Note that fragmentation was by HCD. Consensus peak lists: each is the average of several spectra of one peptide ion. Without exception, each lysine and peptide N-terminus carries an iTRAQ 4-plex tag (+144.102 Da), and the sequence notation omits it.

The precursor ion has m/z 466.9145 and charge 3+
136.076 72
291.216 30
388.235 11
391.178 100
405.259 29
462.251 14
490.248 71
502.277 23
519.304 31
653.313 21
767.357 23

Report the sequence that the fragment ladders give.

Converting the precursor at m/z 466.9145 (3+) to neutral mass gives 1397.722 Da.

For the y series, read from the C-terminus and start from water plus a proton (19.018):
y1 291.216: +272.198 = K(+144.10)
y2 405.259: +114.043 = N
y3 519.304: +114.045 = N
From the end of the y ladder to the whole peptide (MH+): 879.42 = a gap (residues unknown)

b ions read from the N-terminal end; the starting point is a proton (1.007):
b2 391.178: +390.171 = maybe D + M, after taking off the terminal +144.10; order not shown
b3 490.248: +99.070 = V
b4 653.313: +163.065 = Y
b5 767.357: +114.044 = N

Across the two ladders, b 767.357 to the complement of y 519.304: 113.08 = L/I

Putting the steps together: <gap 390.171>VYNLNNK. This is not a full sequence. Mass does not tell L from I, so L stands for either.

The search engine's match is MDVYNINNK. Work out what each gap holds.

Gap 390.171 -> (itraq4)-MD (390.169)
Its calculated mass is 1397.722 Da, and the precursor gives 1397.722.

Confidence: 99%
Assigned peaks: 136.076 is imm. Y; 291.216 is y1; 388.235 is y2-17; 391.178 is b2; 405.259 is y2; 462.251 is a3; 490.248 is b3; 502.277 is y3-17; 519.304 is y3; 653.313 is b4; 767.357 is b5